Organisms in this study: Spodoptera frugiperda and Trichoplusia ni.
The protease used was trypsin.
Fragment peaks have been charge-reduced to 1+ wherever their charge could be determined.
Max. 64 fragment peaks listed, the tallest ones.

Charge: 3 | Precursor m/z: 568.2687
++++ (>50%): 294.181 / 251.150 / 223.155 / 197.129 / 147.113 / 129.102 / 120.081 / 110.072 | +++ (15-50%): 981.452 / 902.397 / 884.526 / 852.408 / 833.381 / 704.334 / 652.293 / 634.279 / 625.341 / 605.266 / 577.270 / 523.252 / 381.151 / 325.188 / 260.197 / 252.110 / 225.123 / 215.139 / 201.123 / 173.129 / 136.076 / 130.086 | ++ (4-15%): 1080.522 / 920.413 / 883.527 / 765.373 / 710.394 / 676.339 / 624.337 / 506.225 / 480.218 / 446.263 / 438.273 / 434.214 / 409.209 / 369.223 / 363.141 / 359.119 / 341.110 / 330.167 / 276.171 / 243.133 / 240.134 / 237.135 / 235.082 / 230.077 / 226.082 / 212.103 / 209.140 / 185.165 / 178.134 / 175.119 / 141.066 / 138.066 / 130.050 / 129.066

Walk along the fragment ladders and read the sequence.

Precursor record: m/z 568.2687 | charge 3+ | neutral mass 1701.784 Da.

The y-ion series, read from the C-terminus, with a start of 19.018 (water plus a proton):
y1 147.113: +128.095 = K
y2 294.181: +147.068 = F
y3 409.209: +115.028 = D
y4 523.252: +114.043 = N
y5 652.293: +129.041 = E
y6 765.373: +113.080 = L/I
y7 852.408: +87.035 = S
y8 981.452: +129.044 = E
y9 1080.522: +99.070 = V
Difference between MH+ and the last y ion: 622.27 = an unassigned stretch

From these steps alone: (622.27 Da)VESLENDFK. L = Leu or Ile.

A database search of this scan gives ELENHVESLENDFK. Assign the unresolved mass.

622.27 Da is ELENH, whose residues add up to 622.271.
The whole peptide comes to 1701.785 Da, against 1701.784 measured.

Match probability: 0.99
Peak labels: {"110.072": "imm. H", "120.081": "imm. F", "129.102": "y(1)-H2O", "130.086": "y(1)-NH3", "147.113": "y(1)", "173.129": "internal SL-CO", "201.123": "internal SL", "209.140": "internal HV-CO", "215.139": "a(2)", "225.123": "b(2)-H2O", "230.077": "internal ND", "237.135": "internal HV", "243.133": "b(2)", "252.110": "internal NH", "276.171": "y(2)-H2O", "294.181": "y(2)", "330.167": "internal ESL", "341.110": "internal END-H2O", "359.119": "internal END", "363.141": "internal ENH-H2O", "381.151": "internal ENH", "409.209": "y(3)", "480.218": "internal ENHV", "506.225": "y(4)-NH3", "523.252": "y(4)", "605.266": "b(5)-H2O", "634.279": "y(5)-H2O", "652.293": "y(5)", "704.334": "b(6)-H2O", "765.373": "y(6)", "833.381": "b(7)-H2O", "852.408": "y(7)", "920.413": "b(8)-H2O", "981.452": "y(8)", "1080.522": "y(9)"}